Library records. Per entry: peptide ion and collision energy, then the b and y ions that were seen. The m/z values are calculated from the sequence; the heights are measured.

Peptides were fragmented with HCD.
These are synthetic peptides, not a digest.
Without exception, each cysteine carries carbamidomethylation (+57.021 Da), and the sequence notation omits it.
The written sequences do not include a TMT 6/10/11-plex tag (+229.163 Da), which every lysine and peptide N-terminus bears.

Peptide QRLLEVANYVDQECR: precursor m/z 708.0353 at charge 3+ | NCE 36
175.119 509 y(1)
257.669 340 b(2)^2
314.211 90 b(3)^2
335.150 559 y(2)
358.229 130 b(1)
370.753 110 b(4)^2
435.274 999 b(5)^2
464.192 80 y(3)
484.808 340 b(6)^2
514.330 70 b(2)
520.327 320 b(7)^2
577.348 669 b(8)^2
592.251 599 y(4)
627.414 30 b(3)
658.880 90 b(9)^2
707.278 310 y(5)
708.414 30 b(10)^2

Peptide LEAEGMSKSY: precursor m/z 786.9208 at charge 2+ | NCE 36
343.254 689 b(1)
472.297 999 b(2)
543.334 450 b(3)
626.371 300 y(3)
652.868 370 b(8)^2
672.377 739 b(4)
696.384 300 b(9)^2
713.403 480 y(4)
729.398 529 b(5)
844.444 170 y(5)
860.439 470 b(6)
901.465 779 y(6)
947.471 250 b(7)
1030.508 320 y(7)
1101.545 599 y(8)
1230.587 559 y(9)

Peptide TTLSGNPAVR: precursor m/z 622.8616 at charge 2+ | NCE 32
175.119 579 y(1)
274.187 30 y(2)
331.218 280 b(1)
432.266 150 b(2)
442.277 130 y(4)
545.350 150 b(3)
613.342 130 y(6)
632.382 160 b(4)
689.403 190 b(5)
700.374 280 y(7)
803.446 999 b(6)
813.458 240 y(8)
900.499 50 b(7)
914.505 490 y(9)
971.536 370 b(8)
1070.604 330 b(9)

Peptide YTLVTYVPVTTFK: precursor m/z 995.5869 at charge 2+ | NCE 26
376.276 160 y(1)
393.234 180 b(1)
494.281 130 b(2)
523.344 70 y(2)
607.365 290 b(3)
624.392 70 y(3)
706.434 460 b(4)
725.440 90 y(4)
807.481 240 b(5)
921.561 999 y(6)
970.545 250 b(6)
1020.629 240 y(7)
1069.613 689 b(7)
1183.692 130 y(8)
1284.740 220 y(9)
1383.808 100 y(10)
1597.940 30 y(12)